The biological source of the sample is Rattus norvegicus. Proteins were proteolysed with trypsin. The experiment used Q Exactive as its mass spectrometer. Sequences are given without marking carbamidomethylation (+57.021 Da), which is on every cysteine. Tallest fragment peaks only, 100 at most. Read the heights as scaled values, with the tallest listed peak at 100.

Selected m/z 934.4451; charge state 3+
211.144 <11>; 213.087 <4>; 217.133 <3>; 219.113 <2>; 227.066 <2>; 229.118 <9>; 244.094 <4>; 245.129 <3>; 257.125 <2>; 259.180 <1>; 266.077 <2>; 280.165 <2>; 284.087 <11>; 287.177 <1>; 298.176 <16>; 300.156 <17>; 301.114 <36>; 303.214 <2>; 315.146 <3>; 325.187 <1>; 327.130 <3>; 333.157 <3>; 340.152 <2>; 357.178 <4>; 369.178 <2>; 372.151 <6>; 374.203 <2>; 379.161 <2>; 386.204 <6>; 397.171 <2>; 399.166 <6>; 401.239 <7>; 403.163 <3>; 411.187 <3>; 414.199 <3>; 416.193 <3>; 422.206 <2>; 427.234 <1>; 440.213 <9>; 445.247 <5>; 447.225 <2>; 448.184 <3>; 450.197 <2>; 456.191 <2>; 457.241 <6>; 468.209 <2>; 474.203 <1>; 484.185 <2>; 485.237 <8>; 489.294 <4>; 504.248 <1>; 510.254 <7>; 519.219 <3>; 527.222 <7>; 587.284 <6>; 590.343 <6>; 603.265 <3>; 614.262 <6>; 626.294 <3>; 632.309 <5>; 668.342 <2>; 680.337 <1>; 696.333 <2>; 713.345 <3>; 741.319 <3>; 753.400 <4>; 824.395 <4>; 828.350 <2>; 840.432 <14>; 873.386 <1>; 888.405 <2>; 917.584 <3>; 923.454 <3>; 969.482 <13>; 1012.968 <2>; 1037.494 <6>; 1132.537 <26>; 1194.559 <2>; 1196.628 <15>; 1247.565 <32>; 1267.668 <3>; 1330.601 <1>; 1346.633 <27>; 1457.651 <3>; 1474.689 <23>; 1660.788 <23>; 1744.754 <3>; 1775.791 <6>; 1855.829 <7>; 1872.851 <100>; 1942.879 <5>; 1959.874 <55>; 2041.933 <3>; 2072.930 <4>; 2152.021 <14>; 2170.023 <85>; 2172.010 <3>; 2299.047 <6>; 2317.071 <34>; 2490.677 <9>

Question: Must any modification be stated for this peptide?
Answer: Modifications to report: none.

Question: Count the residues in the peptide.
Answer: Its length is 23 residues.

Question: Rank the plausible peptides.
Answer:
1) GQDLAFPLSPDWQVDYESYTWRK	very strong, 99%

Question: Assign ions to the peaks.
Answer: 303.214 = y2+ | 489.294 = y3+ | 590.343 = y4+ | 753.400 = y5+ | 840.432 = y6+ | 969.482 = y7+ | 1132.537 = y8+ | 1247.565 = y9+ | 1346.633 = y10+ | 1474.689 = y11+ | 1660.788 = y12+ | 1775.791 = y13+ | 888.405 = y13++ | 1872.851 = y14+ | 1959.874 = y15+ | 2072.930 = y16+ | 2170.023 = y17+ | 2317.071 = y18+ | 1194.559 = y19++ | 301.114 = b3+ | 414.199 = b4+ | 485.237 = b5+ | 632.309 = b6+ | 1457.651 = y11-NH3+ | 1855.829 = y14-NH3+ | 1942.879 = y15-NH3+ | 2152.021 = y17-H2O+ | 2299.047 = y18-H2O+ | 284.087 = b3-NH3+ | 397.171 = b4-NH3+ | 468.209 = b5-NH3+ | 386.204 = a4+ | 457.241 = a5+ | 211.144 = internal PL | 213.087 = internal PD | 217.133 = internal FP-CO | 219.113 = internal AF | 229.118 = internal DL | 244.094 = internal QD | 245.129 = internal FP | 280.165 = internal PLS-H2O | 298.176 = internal PLS | 300.156 = internal DLA | 315.146 = internal WQ | 357.178 = internal QDL | 399.166 = internal PDW | 445.247 = internal FPLS | 447.225 = internal DLAF | 510.254 = internal PLSPD | 527.222 = internal PDWQ | 626.294 = internal PDWQV | 696.333 = internal PLSPDW | 741.319 = internal PDWQVD

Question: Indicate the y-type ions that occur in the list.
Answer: y2, y3, y4, y5, y6, y7, y8, y9, y10, y11, y12, y13, y14, y15, y16, y17, y18 and y19.

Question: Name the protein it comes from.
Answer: Elongation factor 1-gamma (Eef1g, Q68FR6), residues 379 to 401 (other genes whose proteins hold it: 2).

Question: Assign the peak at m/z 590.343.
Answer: m/z 590.343, ion y4+, the last 4 residues (TWRK), charge 1+.